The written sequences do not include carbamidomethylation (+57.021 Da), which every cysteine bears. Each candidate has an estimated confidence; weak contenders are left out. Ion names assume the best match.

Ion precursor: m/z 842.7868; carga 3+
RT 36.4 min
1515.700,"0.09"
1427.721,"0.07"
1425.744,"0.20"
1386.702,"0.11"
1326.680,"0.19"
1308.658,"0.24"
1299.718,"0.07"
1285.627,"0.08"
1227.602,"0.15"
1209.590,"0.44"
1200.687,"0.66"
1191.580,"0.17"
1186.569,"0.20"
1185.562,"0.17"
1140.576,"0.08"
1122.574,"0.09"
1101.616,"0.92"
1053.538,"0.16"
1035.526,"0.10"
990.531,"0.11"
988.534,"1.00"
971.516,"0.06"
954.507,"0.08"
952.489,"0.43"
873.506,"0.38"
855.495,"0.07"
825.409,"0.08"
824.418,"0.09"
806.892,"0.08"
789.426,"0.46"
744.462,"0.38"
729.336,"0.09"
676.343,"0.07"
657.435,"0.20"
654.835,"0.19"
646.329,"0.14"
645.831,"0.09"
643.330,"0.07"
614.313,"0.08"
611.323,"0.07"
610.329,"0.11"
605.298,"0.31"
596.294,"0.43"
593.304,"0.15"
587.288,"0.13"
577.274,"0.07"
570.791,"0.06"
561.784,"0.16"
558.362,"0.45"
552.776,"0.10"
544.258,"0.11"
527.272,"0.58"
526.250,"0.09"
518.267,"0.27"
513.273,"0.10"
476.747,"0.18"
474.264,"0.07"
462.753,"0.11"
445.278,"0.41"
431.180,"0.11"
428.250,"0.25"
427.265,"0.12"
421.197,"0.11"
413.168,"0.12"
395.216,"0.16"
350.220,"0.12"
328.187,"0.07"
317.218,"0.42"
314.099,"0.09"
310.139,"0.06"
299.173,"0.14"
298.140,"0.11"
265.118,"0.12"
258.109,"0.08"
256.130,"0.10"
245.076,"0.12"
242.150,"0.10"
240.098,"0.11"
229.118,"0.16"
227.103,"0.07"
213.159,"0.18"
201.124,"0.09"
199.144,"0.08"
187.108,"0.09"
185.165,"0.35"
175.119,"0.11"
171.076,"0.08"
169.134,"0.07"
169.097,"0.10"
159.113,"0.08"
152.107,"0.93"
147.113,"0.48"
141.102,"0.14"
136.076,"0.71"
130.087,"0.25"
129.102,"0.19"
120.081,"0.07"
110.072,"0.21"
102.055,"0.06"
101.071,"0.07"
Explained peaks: y1 at 147.113, y3 at 317.218, y3++ at 159.113, y4 at 445.278, y5 at 558.362, y6 at 657.435, y7 at 744.462, y8 at 873.506, y9 at 988.534, y10 at 1101.616, y11 at 1200.687, b2 at 213.159, b3 at 350.220, b6 at 593.304, b7 at 789.426, b7++ at 395.216, b8 at 952.489, b8++ at 476.747, b9 at 1053.538, b9++ at 527.272, b10 at 1140.576, b10++ at 570.791, b11 at 1227.602, b12 at 1326.680, b13 at 1425.744, y1-H2O at 129.102, y1-NH3 at 130.087, y4-H2O at 427.265, y4-NH3 at 428.250, y8-H2O at 855.495, b9-H2O at 1035.526, b9-H2O++ at 518.267, b10-H2O++ at 561.784, b11-H2O at 1209.590, b11-H2O++ at 605.298, b12-H2O at 1308.658, b12-H2O++ at 654.835, a2 at 185.165, int. SV-H2O at 169.097, int. SV at 187.108, int. VV at 199.144, int. ID-CO at 201.124, int. ID at 229.118, int. IQ at 242.150, int. DE at 245.076, int. YT at 265.118, int. IQG at 299.173, int. VID at 328.187, int. DESV at 431.180, imm Q at 101.071, imm E at 102.055, imm H at 110.072, imm Y at 136.076
Candidate: IVHGGEK[+68.0262]YTSSVVIDESVIQGIK 99%
Modifications: crotonylation on K7
Theoretical neutral mass: 2525.3377 Da
Cleavages seen: 18 of 22
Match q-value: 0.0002
Protein match: Acetate kinase (ackA, P0A6A5)
Neutral mass: 2525.339 Da
Residues the ladder does not order: I1-V2, G4-E6, G21-I22

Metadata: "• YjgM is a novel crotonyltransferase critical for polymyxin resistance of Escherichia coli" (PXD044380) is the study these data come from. This sample is of Escherichia coli origin. Protease for the digest: trypsin. Acquired on Q Exactive with HCD.